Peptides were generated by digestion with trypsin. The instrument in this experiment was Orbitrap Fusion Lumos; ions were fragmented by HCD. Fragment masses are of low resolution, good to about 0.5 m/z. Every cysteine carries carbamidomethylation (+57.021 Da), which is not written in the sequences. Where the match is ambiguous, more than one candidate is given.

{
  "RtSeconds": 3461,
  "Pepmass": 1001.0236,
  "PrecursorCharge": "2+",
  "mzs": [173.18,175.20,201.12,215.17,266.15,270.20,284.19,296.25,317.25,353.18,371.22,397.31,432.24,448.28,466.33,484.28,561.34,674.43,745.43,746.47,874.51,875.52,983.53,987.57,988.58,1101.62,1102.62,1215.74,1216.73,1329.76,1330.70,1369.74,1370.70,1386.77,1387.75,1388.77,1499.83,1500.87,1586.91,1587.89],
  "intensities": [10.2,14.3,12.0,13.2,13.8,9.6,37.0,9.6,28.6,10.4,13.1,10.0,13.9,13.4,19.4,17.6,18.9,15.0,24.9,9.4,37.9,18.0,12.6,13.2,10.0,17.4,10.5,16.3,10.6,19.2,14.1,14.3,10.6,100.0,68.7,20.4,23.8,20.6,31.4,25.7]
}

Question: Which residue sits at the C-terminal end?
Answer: Arginine, written R.

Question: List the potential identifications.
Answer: LTSLSIGNNNIEALEDAAR
Match confidence: very high
Also possible: n/a

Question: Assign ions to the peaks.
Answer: y1 175.20, y3 317.25, y4 432.24, y5 561.34, y6 674.43, y7 745.43, y8 874.51, y9 987.57, y10 1101.62, y11 1215.74, y12 1329.76, y13 1386.77, y14 1499.83, y15 1586.91, b2 215.17, y13-NH3 1369.74, b3-H2O 284.19, b4-H2O 397.31, b5-H2O 484.28, y7 M+1 746.47, y8 M+1 875.52, y9 M+1 988.58, y10 M+1 1102.62, y11 M+1 1216.73, y12 M+1 1330.70, y13-NH3 M+1 1370.70, y13 M+1 1387.75, y14 M+1 1500.87, y15 M+1 1587.89

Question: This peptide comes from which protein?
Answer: Dynein regulatory complex subunit 3 (Tb06.30P15.410, Q586H5), residues 156 to 174.

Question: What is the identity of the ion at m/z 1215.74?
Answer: The peak at m/z 1215.74 comes from y11, that is, the last 11 residues (NNIEALEDAAR), charge 1+.

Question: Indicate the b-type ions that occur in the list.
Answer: b2.

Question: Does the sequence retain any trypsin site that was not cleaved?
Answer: No missed sites.